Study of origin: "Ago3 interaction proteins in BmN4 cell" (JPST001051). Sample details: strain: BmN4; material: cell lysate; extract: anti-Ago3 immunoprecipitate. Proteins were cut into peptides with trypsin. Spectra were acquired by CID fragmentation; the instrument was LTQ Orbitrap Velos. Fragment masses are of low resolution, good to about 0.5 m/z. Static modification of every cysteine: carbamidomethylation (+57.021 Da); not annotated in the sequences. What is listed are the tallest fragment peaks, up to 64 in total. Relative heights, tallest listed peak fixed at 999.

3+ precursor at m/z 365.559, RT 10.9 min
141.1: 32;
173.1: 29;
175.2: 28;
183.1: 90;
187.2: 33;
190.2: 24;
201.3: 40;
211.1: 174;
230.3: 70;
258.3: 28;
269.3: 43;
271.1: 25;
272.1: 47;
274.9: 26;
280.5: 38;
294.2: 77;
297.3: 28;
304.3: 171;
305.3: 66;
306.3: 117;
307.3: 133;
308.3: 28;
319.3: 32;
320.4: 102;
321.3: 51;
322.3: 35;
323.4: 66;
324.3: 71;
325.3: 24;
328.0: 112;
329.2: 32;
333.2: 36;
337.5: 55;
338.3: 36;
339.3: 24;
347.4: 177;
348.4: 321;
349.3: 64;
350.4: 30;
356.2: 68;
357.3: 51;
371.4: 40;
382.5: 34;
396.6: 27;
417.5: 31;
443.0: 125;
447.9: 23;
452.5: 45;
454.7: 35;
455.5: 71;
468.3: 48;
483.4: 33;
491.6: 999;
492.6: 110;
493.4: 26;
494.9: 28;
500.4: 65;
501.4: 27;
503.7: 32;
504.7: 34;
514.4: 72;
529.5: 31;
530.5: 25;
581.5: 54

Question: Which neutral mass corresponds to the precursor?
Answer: 1093.655 Da, where the mass equals 3 times (m/z − 1.00728).

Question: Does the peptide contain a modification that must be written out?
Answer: Negative.

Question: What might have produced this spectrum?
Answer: IPLKEPIER - 0.99

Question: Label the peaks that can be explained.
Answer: y1 +R (175.2), y2 +E (304.3), y4 +PI (514.4), y7^2 +LKE (443.0), y8^2 +P (491.6), y8^3 (328.0), b2 +IP (211.1), b3 +L (324.3), b5 +KE (581.5), b3-H2O (306.3), b3-NH3 (307.3)

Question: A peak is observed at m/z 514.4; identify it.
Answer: It is y4 at m/z 514.4: the last 4 residues (PIER), charge 1+.

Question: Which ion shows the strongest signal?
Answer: That's y8^2 at m/z 491.6, in other words the last 8 residues (PLKEPIER), charge 2+.